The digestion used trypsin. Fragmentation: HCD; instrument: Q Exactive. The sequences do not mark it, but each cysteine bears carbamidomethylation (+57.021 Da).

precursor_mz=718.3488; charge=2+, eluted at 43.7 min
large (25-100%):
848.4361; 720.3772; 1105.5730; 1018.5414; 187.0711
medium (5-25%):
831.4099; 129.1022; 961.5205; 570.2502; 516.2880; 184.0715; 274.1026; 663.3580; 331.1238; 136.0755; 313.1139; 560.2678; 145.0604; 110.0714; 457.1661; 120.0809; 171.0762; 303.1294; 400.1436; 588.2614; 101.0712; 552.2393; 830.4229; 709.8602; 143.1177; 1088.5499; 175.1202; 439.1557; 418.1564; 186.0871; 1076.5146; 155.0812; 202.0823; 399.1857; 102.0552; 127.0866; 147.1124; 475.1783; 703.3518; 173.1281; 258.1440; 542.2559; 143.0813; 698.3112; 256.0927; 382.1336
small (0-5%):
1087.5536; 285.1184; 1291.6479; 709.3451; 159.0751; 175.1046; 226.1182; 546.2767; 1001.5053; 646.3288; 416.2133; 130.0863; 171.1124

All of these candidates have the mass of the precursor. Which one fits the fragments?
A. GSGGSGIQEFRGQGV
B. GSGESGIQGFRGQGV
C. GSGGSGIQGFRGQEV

B. The matched b and y ions number 8 for A, 17 for B and 4 for C.

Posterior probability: 99%
Ions assigned:
m/z 175.1046: y2
m/z 516.2880: y5
m/z 663.3580: y6
m/z 720.3772: y7
m/z 848.4361: y8
m/z 961.5205: y9
m/z 1018.5414: y10
m/z 1105.5730: y11
m/z 1291.6479: y13
m/z 646.3288: y13^2
m/z 145.0604: b2
m/z 202.0823: b3
m/z 331.1238: b4
m/z 418.1564: b5
m/z 475.1783: b6
m/z 588.2614: b7
m/z 1076.5146: b11
m/z 703.3518: y7-NH3
m/z 831.4099: y8-NH3
m/z 1087.5536: y11-H2O
m/z 1088.5499: y11-NH3
m/z 184.0715: b3-H2O
m/z 313.1139: b4-H2O
m/z 400.1436: b5-H2O
m/z 457.1661: b6-H2O
m/z 570.2502: b7-H2O
m/z 698.3112: b8-H2O
m/z 303.1294: a4
m/z 560.2678: a7
m/z 709.3451: prec-H2O^2
m/z 143.1177: int(GI-CO)
m/z 159.0751: int(GE-CO)
m/z 171.1124: int(GI)
m/z 186.0871: int(QG)
m/z 187.0711: int(GE)
m/z 256.0927: int(SGE-H2O)
m/z 258.1440: int(SGI)
m/z 274.1026: int(SGE)
m/z 101.0712: Q immonium
m/z 102.0552: E immonium
m/z 120.0809: F immonium